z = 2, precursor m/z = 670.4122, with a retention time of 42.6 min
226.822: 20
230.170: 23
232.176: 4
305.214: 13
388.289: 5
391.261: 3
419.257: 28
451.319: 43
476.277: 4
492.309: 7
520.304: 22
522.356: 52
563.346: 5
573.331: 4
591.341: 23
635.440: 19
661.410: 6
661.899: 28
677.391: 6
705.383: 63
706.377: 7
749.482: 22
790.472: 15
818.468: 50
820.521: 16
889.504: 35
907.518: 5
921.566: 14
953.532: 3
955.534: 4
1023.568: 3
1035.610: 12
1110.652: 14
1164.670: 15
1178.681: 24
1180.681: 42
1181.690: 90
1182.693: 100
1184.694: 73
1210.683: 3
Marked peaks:
451.32  y1
522.36  y2
635.44  y3
749.48  y4
820.52  y5
921.57  y6
419.26  b1
520.30  b2
591.34  b3
705.38  b4
818.47  b5
889.50  b6
573.33  b3-H2O
391.26  a1
492.31  a2
563.35  a3
677.39  a4
790.47  a5
661.41  precursor-H2O++
661.90  precursor-NH3++
305.21  tag ion
Peptide call: (tmtpro)-NTANIAK(tmtpro) [almost certain]
Formula: C46[13C]14H104N12[15N]4O17
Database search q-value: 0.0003

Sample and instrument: The proteins were cleaved with trypsin. Tandem mass spectra were obtained on Orbitrap Fusion Lumos.